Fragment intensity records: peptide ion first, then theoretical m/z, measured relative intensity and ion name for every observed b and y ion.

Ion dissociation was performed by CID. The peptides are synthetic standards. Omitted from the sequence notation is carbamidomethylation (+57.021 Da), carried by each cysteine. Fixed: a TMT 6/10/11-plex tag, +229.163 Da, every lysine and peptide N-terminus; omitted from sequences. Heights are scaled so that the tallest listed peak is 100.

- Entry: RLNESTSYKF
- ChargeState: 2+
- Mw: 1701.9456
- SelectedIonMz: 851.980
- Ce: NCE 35
386.271, 10 [b1+] | 499.355, 3 [b2+] | 523.344, 16 [y2+] | 590.812, 3 [b8++] | 602.806, 2 [y8++]
613.398, 9 [b3+] | 659.348, 2 [y9++] | 686.407, 37 [y3+] | 742.441, 29 [b4+] | 769.441, 100 [b9++]
773.440, 43 [y4+] | 829.473, 17 [b5+] | 874.487, 6 [y5+] | 930.521, 4 [b6+] | 961.519, 43 [y6+]
1017.553, 5 [b7+] | 1090.562, 5 [y7+] | 1180.616, 11 [b8+] | 1204.605, 8 [y8+] | 1317.689, 22 [y9+]

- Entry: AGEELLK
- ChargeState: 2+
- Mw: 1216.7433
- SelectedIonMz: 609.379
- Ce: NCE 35
301.207, 31 [b1+] | 358.229, 16 [b2+] | 376.276, 100 [y1+] | 459.279, 19 [y6++] | 487.271, 83 [b3+]
489.360, 60 [y2+] | 602.444, 64 [y3+] | 616.314, 68 [b4+] | 729.398, 68 [b5+] | 731.486, 72 [y4+]
842.482, 73 [b6+] | 860.529, 33 [y5+] | 917.551, 72 [y6+]

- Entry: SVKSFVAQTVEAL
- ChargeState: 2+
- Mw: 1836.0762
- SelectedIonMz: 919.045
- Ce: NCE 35
553.852, 6 [b6++] | 589.371, 6 [b7++] | 653.400, 9 [b8++] | 660.356, 2 [y6+] | 703.924, 35 [b9++]
711.414, 1 [y11++] | 731.393, 10 [y7+] | 753.458, 28 [b10++] | 760.948, 3 [y12++] | 773.529, 9 [b3+]
817.980, 100 [b11++] | 830.462, 7 [y8+] | 853.498, 66 [b12++] | 860.561, 3 [b4+] | 1007.629, 1 [b5+]
1106.697, 5 [b6+] | 1177.734, 5 [b7+] | 1305.793, 3 [b8+] | 1406.841, 2 [b9+]

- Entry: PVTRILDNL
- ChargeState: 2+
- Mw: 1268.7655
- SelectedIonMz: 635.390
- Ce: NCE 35
246.145, 2 [y2+] | 342.224, 3 [b4++] | 398.766, 3 [b5++] | 426.291, 3 [b2+] | 455.308, 3 [b6++]
512.821, 100 [b7++] | 527.339, 2 [b3+] | 569.843, 37 [b8++] | 796.524, 2 [b5+] | 844.489, 2 [y7+]
909.608, 1 [b6+] | 943.557, 1 [y8+] | 1024.635, 2 [b7+]